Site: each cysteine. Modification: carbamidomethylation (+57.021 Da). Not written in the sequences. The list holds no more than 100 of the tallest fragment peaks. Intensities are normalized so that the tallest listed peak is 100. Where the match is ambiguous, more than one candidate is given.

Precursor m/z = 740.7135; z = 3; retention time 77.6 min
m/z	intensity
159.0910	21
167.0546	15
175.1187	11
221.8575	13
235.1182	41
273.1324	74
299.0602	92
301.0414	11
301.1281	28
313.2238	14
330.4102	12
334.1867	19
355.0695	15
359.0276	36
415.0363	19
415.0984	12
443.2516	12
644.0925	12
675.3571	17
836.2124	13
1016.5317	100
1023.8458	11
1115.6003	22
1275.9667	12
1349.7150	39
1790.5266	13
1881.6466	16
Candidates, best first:
1) NWLETNLPHVPVSEVASTAR (highly likely, 90%)
PTMs: none
Calculated monoisotopic mass: 2219.1335 Da
Share of listed intensity explained: 53%
Bonds covered: 5 of 19
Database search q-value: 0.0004
Source protein: Bifunctional chorismate mutase/prephenate dehydratase (pheA, A0A0K2G777)
Location: 200-219
Taxon: Nitrospira moscoviensis
Neutral mass: 2219.119 Da
Order not shown by the fragments: N1-W2, L3-L7, P8-H9, P11-A19
Ion assignments:
175.1187,y1
1016.5317,y10
1115.6003,y11
1349.7150,y13
675.3571,y13 2+
301.1281,b2
273.1324,a2
235.1182,int PH
334.1867,int PHV
159.0910,Imm-W

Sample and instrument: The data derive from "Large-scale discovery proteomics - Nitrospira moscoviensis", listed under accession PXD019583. Source species: Nitrospira moscoviensis. Conditions of this sample: run type: fraction series; strain: M-1; genome: NZ_CP011801.1; material: cells; medium: NOB mineral salts medium with nitrite; setting: membrane bioreactor, steady state; extract: soluble protein fraction, high pH reversed-phase fractionated; fraction: high pH fraction 7. The digestion used trypsin. Recorded on Q Exactive.